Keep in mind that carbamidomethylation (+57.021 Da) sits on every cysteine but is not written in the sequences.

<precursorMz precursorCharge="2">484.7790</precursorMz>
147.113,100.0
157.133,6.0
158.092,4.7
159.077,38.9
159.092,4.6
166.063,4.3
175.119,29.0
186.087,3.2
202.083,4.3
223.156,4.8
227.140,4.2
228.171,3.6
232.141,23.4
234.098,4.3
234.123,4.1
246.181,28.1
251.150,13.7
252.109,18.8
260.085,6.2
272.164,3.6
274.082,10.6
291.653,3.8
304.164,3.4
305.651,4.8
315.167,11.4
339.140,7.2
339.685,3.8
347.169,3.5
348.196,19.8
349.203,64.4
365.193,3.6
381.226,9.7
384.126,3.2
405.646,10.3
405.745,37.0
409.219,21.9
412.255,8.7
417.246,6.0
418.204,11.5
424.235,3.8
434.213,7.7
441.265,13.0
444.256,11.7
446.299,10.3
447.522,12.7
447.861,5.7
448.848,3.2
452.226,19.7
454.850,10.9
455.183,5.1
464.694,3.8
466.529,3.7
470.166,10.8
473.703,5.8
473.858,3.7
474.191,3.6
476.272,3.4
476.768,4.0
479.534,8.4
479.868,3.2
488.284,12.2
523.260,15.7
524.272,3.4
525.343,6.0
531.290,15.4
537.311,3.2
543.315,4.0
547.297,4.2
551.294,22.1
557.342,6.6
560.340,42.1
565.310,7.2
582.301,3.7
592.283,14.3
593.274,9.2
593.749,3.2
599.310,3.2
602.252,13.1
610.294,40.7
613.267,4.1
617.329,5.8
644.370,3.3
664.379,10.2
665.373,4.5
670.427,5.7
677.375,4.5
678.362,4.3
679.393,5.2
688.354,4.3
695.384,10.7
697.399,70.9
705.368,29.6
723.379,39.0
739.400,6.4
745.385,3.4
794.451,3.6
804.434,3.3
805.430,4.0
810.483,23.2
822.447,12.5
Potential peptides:
* SALHNSLVK [99%]
Mods: none | Calculated monoisotopic mass: 967.5451 Da | Error: -1.7 ppm | Share of listed intensity explained: 62% | Bonds covered: 8 of 8 | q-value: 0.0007 | Measured neutral mass: 967.543 Da | Termini: one end was not made by the enzyme
Identified fragments: {"y1": 147.113, "b2": 159.077, "internal-NS": 202.083, "internal-LH-CO": 223.156, "y2-H2O": 228.171, "y2": 246.181, "internal-LH": 251.150, "internal-HN": 252.109, "b3": 272.164, "b6++": 305.651, "internal-NSL": 315.167, "internal-HNS": 339.140, "y6++": 349.203, "internal-LHN": 365.193, "a4": 381.226, "y7++": 405.745, "b4": 409.219, "y8++": 441.265, "y4": 446.299, "internal-LHNS": 452.226, "parent-NH3++": 476.272, "b5": 523.260, "y5-NH3": 543.315, "y5": 560.340, "a6": 582.301, "b6-H2O": 592.283, "b6": 610.294, "y6-H2O": 679.393, "a7": 695.384, "y6": 697.399, "b7-H2O": 705.368, "b7": 723.379, "a8": 794.451, "b8-H2O": 804.434, "y7": 810.483, "b8": 822.447}

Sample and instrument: The sample material stems from Mus musculus. Experimental condition: genotype: wild type; material: platelet releasate; treatment: thrombin 0.5 U/ml; time: 5 min; sex: male. The peptides come from proteins digested with trypsin. Acquisition: HCD on Q Exactive HF.